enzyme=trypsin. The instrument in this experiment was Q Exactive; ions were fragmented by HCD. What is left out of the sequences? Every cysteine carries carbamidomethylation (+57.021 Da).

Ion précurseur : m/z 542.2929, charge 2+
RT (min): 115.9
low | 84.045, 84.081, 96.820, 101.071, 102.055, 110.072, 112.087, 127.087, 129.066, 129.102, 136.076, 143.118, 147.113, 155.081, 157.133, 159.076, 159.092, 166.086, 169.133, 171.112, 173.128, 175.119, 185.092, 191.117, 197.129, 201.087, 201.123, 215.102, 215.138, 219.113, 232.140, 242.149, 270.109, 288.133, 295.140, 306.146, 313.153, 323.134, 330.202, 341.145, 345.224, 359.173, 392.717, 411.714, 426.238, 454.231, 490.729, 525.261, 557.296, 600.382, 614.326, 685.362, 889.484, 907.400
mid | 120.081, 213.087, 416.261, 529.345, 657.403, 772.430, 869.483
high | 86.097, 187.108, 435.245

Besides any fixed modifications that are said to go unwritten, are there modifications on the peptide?
Nope.

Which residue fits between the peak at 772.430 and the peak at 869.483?
Gap: 97.053 | Match: proline (P) | Residue mass: 97.053

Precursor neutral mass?
(m/z − 1.00728) × 2 = 1082.571 Da.

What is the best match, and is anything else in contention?
DVPDGALAIGR (99%)

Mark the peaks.
ion	m/z
Imm-L/I	86.097
internal GA-CO	101.071
Imm-R-NH3	112.087
internal GA	129.066
internal IG-CO	143.118
internal VP-CO	169.133
internal IG	171.112
y1	175.119
internal PD-CO	185.092
a2	187.108
internal VP	197.129
internal PD	213.087
b2	215.102
y2	232.140
internal GAL	242.149
internal PDG	270.109
internal PDGA	341.145
y3	345.224
y4	416.261
y9-H2O 2+	426.238
y9 2+	435.245
internal PDGAL	454.231
y5	529.345
y6	600.382
y7	657.403
y8	772.430
y9	869.483